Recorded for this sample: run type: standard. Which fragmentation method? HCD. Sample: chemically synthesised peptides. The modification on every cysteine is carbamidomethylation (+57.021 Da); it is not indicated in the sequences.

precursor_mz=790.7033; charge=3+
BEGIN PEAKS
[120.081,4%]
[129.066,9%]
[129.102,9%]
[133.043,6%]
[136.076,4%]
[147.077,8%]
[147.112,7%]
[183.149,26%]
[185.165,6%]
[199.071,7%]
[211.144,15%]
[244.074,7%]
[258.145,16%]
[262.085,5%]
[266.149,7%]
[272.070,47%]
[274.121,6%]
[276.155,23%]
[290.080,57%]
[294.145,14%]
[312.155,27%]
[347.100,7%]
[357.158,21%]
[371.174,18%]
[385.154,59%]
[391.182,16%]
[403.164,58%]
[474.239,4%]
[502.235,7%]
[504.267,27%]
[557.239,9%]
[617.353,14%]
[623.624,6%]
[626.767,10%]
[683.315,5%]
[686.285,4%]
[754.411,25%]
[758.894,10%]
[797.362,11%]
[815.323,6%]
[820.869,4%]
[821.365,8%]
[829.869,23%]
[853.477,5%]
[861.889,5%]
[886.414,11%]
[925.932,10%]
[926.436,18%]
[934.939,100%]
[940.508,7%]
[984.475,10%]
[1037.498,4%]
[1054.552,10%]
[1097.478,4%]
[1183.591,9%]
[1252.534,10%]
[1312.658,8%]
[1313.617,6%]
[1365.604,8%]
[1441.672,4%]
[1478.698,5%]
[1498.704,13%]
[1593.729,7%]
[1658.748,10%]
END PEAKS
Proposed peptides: {"ECLVPLCGEEENSVHILDEK": "99%"}
Modified residues: only the fixed ones | Formula: C99H160N26O37S2 | Monoisotopic mass: 2369.0879 Da | Mass error: +0.1 ppm | Explained intensity: 75% | Bonds covered: 17 of 19 | Precursor neutral mass: 2369.088 Da | Order taken from the database: E1-C2
What each peak is:
129.102 → y1-H2O
133.043 → imm(C(cam))
147.112 → y1
183.149 → internal PL-CO
211.144 → internal PL
258.145 → y2-H2O
262.085 → a2
272.070 → b2-H2O
274.121 → internal CL
276.155 → y2
290.080 → b2
347.100 → internal CGE
371.174 → internal PLC
385.154 → b3-H2O
391.182 → y3
403.164 → b3
474.239 → a4
502.235 → b4
504.267 → y4
557.239 → internal PLCGE
617.353 → y5
686.285 → internal PLCGEE
754.411 → y6
820.869 → y14-H2O(2+)
821.365 → y14-NH3(2+)
829.869 → y14(2+)
853.477 → y7
886.414 → y15(2+)
925.932 → y16-H2O(2+)
926.436 → y16-H2O(2+) iso1
934.939 → y16(2+)
940.508 → y8
984.475 → y17(2+)
1054.552 → y9
1183.591 → y10
1441.672 → y12
1498.704 → y13